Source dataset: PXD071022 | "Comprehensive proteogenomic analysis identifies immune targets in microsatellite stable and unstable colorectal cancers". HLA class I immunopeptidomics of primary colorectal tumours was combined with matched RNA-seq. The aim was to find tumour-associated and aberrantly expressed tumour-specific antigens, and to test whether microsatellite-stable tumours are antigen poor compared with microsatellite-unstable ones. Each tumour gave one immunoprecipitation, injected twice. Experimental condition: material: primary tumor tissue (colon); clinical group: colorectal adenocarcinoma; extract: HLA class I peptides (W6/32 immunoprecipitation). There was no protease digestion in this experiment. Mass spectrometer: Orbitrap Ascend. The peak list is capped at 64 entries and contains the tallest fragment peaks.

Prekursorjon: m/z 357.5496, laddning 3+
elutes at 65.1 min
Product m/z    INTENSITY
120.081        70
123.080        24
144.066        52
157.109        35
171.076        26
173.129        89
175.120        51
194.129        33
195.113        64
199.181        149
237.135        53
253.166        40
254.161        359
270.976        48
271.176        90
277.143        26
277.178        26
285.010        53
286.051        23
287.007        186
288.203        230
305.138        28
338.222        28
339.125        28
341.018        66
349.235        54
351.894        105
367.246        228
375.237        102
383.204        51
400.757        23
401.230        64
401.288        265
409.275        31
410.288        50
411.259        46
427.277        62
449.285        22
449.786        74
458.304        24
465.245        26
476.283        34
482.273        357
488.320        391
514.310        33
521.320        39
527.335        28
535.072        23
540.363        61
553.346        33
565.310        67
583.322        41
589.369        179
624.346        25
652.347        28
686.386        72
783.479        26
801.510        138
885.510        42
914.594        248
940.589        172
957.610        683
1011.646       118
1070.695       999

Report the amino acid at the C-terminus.
L/I, leucine or isoleucine.

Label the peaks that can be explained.
175.120: b3-18^2, 237.135: b2-17, 254.161: b2, 271.176: y2-17, 288.203: y2, 349.235: b3-18, 367.246: b3, 401.288: y3, 465.245: b4-17, 482.273: b4, 488.320: y4, 565.310: b5-18, 583.322: b5, 589.369: y5, 652.347: b6-18, 686.386: y6-18

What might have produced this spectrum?
RPLDTSLRL (firm)

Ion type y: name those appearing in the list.
y2, y3, y4 and y5.